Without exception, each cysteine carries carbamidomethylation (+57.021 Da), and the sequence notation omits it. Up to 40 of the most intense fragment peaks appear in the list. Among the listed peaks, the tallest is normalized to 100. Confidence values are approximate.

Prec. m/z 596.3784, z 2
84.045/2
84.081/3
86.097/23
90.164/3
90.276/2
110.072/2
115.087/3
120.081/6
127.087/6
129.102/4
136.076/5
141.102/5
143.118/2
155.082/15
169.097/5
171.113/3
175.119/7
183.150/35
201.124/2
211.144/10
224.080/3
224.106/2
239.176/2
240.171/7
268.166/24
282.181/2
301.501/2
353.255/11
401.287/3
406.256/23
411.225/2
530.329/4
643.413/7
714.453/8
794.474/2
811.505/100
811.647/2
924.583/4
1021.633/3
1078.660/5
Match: IGPLPALELIR
P(correct): 0.99
Modifications: none
Elemental formula: C56H98N14O14
Calculated monoisotopic mass: 1190.7387 Da
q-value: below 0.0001
From protein: AAA family ATPase (OGH68_23470, A0ABY6IAZ2)
Species: Streptomyces peucetius
Peak labels:
immonium E-H2O 84.045
immonium L/I 86.097
internal GP-CO 127.087
internal PA-CO 141.102
a2 143.118
internal GP 155.082
internal PA 169.097
b2 171.113
y1 175.119
internal PL-CO 183.150
internal PL 211.144
a3 240.171
b3 268.166
internal LPA 282.181
y3 401.287
y7(2+) 406.256
internal PALE 411.225
y4 530.329
y5 643.413
y6 714.453
y7-NH3 794.474
y7 811.505
y8 924.583
y9 1021.633
y10 1078.660

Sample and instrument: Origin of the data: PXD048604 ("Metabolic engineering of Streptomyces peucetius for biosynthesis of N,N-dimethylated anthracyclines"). The sample was obtained from Streptomyces peucetius subsp. caesius. Biomass lysed in SDS buffer, chloroform-methanol precipitation, RapiGest, DTT/iodoacetamide, trypsin digestion, StageTip C18 desalting; nanoLC (HSS T3 C18) on Q Exactive HF, positive DDA, MaxQuant LFQ. Enzyme: trypsin. The measurements used Q Exactive HF as the mass spectrometer and HCD for fragmentation.